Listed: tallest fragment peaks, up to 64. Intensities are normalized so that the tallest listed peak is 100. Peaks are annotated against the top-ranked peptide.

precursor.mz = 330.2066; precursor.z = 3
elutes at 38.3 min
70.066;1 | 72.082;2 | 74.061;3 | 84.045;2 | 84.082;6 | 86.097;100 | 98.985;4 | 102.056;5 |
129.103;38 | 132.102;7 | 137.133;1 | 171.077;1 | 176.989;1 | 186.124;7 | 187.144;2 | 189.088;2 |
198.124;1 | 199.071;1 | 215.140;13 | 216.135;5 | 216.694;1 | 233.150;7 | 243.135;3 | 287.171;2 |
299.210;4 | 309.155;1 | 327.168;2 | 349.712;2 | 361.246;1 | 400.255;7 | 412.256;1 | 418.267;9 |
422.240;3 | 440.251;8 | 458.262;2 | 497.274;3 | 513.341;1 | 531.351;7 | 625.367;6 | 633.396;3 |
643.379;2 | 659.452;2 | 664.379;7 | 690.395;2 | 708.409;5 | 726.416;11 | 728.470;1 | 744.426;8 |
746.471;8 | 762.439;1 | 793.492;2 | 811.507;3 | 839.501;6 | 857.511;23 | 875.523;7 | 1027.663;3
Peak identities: 132.102 is y1 +I | 233.150 is y2 +T | 361.246 is y3 +K | 418.267 is y4 +G | 531.351 is y5 +L | 659.452 is y6 +K | 875.523 is y8 +ES | 243.135 is b2 +LE | 458.262 is b4 +SK | 857.511 is b8 | 400.255 is y4-H2O | 513.341 is y5-H2O | 728.470 is y7-H2O | 440.251 is b4-H2O | 839.501 is b8-H2O | 215.140 is a2 | 186.124 is internal GK | 198.124 is internal SK-H2O | 216.135 is internal SK | 287.171 is internal GKT | 299.210 is internal KLG | 74.061 is imm T | 84.045 is imm E-H2O | 84.082 is imm K-NH3 | 86.097 is imm L/I | 102.056 is imm E
Potential peptides: {"LESKLGKTI": 0.99}
Formula: C44H81N11O14
Precursor error: +1.5 ppm
Matched intensity: 65%
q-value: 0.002
Species: Homo sapiens
Neutral mass: 987.598 Da
Residues the ladder does not order: none

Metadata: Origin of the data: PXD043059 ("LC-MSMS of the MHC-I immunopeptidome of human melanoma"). Species of origin: Homo sapiens. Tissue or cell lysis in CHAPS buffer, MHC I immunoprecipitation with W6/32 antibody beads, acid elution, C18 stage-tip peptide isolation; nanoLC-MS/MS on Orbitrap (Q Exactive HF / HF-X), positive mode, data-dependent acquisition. Recorded for this sample: extract: MHC class I immunoprecipitated peptides. The peptides under study were measured in the absence of a protease digestion step.